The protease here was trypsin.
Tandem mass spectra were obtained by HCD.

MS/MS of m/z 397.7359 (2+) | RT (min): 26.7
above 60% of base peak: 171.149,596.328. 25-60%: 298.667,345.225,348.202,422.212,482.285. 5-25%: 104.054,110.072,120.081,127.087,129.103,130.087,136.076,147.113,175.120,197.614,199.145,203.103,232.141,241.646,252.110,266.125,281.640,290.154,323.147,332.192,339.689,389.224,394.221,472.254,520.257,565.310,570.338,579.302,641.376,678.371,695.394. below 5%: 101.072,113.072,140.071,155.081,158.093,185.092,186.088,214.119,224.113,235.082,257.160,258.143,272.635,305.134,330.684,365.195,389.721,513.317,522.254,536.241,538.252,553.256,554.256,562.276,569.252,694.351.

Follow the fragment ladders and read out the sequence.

At charge 2+, a precursor m/z of 397.7359 gives a neutral mass of 793.457 Da.

y series, C-terminal end first, starting from the mass of water plus a proton (19.018):
y1 175.120: +156.102 = R
y2 232.141: +57.021 = G
y3 345.225: +113.084 = L/I
y4 482.285: +137.060 = H
y5 596.328: +114.043 = N
y6 695.394: +99.066 = V
MH+ minus the last y ion: 99.07 = V

Record: peptide VVNHLGR, matched; mass 793.456 Da, calculated. The steps do not tell L from I, so the letters chosen there are not shown by the ladders.

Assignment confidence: confident
Peak annotations: {"y5": 596.328, "a2": 171.149, "y5(2+)": 298.667, "y4": 482.285, "y3": 345.225, "internal NHLG": 422.212, "y6(2+)": 348.202, "y4(2+)": 241.646, "imm H": 110.072, "b2": 199.145, "y6": 695.394, "y2": 232.141, "y5-NH3": 579.302, "y6-NH3(2+)": 339.689, "y1": 175.120, "y5-NH3(2+)": 290.154, "internal NH": 252.110, "y6-NH3": 678.371, "precursor-NH3(2+)": 389.224, "internal NHL": 365.195, "internal VN": 214.119, "internal NH-CO": 224.113, "y1-NH3": 158.093}